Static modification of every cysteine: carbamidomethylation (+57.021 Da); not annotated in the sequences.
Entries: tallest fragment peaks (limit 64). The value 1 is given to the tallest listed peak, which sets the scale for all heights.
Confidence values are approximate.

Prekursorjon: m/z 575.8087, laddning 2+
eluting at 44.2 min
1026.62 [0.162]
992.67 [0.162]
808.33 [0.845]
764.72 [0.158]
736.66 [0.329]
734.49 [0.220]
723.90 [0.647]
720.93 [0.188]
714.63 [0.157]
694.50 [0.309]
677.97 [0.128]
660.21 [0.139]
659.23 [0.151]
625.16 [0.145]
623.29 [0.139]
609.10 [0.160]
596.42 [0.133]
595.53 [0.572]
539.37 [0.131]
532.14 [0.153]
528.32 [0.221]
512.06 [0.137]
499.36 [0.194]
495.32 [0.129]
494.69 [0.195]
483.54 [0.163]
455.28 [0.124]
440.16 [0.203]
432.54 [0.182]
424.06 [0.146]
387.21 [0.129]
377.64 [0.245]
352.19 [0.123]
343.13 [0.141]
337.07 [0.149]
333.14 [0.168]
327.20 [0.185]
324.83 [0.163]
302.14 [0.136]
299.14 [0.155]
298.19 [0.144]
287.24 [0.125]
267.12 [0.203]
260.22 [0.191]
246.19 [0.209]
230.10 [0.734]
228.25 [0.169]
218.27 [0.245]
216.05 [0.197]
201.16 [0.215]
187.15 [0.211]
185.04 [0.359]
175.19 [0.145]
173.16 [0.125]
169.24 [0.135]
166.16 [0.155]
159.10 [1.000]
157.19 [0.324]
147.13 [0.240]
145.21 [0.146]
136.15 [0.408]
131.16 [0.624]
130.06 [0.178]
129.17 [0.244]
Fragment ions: 147.13 y(1) +K | 218.27 y(2) +A | 333.14 y(3) +N(deam) | 595.53 y(5) +YV | 298.19 y(5) 2+ | 694.50 y(6) +V | 808.33 y(7) +N | 992.67 y(9) +AL | 159.10 b(2) +SA | 230.10 b(3) +A | 343.13 b(4) +L | 129.17 y(1)-H2O | 201.16 y(2)-NH3 | 440.16 b(5)-NH3 | 539.37 b(6)-NH3 | 131.16 a(2) | 136.15 imm Y | 596.42 y(5) iso1
Rank 1: SAALNVYVN(deam)AK
Reliability: almost certain
Calculated mass: 1149.6030 Da
Precursor error: -0.1 ppm
Share of listed intensity explained: 43%
Cleavages seen: 8 of 10
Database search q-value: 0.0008
Measured neutral mass: 1149.603 Da

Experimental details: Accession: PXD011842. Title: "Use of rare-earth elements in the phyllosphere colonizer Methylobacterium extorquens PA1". Biological source: Methylorubrum extorquens PA1. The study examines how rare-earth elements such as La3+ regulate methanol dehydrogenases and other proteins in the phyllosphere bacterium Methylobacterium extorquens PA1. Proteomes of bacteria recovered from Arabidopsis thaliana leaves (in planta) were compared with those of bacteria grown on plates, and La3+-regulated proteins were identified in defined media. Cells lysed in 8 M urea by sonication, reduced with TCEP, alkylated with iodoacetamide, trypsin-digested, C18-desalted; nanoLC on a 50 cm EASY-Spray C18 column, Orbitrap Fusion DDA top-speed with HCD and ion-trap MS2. Recorded for this sample: strain: PA1; material: bacterial cells. The digest was prepared with trypsin. MS/MS on Orbitrap Fusion, fragmentation by HCD. Fragment masses are of low resolution, good to about 0.5 m/z.